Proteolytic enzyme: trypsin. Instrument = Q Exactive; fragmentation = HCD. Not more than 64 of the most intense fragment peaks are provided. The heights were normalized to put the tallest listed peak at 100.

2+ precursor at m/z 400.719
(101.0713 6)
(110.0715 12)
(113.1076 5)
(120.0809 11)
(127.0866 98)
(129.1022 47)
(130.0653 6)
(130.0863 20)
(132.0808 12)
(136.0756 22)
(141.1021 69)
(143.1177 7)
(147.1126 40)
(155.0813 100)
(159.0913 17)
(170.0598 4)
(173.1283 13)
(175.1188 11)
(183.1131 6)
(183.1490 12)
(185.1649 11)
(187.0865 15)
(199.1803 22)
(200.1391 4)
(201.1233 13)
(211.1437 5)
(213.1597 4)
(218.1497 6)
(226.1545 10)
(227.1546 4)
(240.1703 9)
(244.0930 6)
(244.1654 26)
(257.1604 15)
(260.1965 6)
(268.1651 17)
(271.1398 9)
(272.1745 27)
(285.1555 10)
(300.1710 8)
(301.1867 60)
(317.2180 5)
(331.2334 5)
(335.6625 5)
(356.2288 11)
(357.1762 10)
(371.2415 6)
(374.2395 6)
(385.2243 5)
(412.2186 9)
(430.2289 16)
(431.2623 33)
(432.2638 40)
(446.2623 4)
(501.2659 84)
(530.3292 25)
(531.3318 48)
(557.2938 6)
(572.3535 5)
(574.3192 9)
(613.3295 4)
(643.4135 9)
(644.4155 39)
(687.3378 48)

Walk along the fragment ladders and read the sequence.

Precursor record: m/z 400.719 | charge 2+ | neutral mass 799.423 Da.

We read the y series from the C-terminus, starting from water plus a proton (19.018):
y1 147.1126: +128.0948 = K
y2 244.1654: +97.0528 = P
y3 301.1867: +57.0213 = G
y4 430.2289: +129.0422 = E
y5 501.2659: +71.0370 = A
End of the y ladder to MH+: 299.16 = perhaps L/I + W (order unknown)

Putting the steps together: {299.16}AEGPK. This is not a full sequence.

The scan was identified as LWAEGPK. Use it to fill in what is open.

Gap 299.16 -> LW (299.163)
Peptide mass: 799.423 Da (calculated).

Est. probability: 0.99
Ion assignments:
501.2659,y5
301.1867,y3
129.1022,y1-H2O
147.1126,y1
272.1745,a2
244.1654,y2
130.0863,y1-NH3
159.0913,immonium W
430.2289,y4
226.1545,y2-H2O
412.2186,y4-H2O
300.1710,b2
335.6625,y6-NH3++